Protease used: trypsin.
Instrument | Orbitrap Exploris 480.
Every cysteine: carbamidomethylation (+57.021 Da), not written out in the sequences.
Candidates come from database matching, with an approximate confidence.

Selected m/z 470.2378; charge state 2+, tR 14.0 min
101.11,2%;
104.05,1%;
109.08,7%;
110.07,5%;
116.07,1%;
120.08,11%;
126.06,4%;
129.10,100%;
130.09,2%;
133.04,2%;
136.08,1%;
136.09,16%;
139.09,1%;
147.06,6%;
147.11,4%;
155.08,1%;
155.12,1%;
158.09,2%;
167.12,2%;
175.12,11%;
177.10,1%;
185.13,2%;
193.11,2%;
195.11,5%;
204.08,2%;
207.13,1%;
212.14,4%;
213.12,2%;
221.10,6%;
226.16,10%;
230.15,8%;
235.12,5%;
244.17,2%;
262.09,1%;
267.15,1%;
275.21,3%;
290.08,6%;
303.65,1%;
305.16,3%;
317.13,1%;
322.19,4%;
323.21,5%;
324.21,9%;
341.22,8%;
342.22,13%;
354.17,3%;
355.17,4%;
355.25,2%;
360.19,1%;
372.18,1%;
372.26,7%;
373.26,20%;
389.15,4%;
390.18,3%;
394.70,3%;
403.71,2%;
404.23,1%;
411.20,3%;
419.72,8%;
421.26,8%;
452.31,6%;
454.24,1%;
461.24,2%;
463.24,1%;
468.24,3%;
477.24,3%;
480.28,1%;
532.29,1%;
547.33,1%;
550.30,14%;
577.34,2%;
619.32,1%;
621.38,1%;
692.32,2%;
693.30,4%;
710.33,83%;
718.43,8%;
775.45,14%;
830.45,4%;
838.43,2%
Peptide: TKCEVFR (0.99)
Calculated mass: 938.4644 Da; Mass error: -3.6 ppm; Intensity explained: 36%; Bond coverage: 6 of 6; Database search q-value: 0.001; Source protein: Alpha-lactalbumin (LALBA, P00711); Protein's organism: Bos taurus; Measured neutral mass: 938.461 Da
Annotated peaks:
* 101.11 = immonium K
* 120.08 = immonium F
* 133.04 = immonium C(cam)
* 158.09 = y1-NH3
* 175.12 = y1
* 212.14 = b2-H2O
* 213.12 = b2-NH3
* 230.15 = b2
* 305.16 = y2-NH3
* 322.19 = y2
* 389.15 = int(CEV)
* 390.18 = b3
* 404.23 = y3-NH3
* 411.20 = y6-NH3^2+
* 419.72 = y6^2+
* 421.26 = y3
* 461.24 = precursor-H2O^2+
* 532.29 = y4-H2O
* 550.30 = y4
* 692.32 = y5-H2O
* 693.30 = y5-NH3
* 710.33 = y5
* 838.43 = y6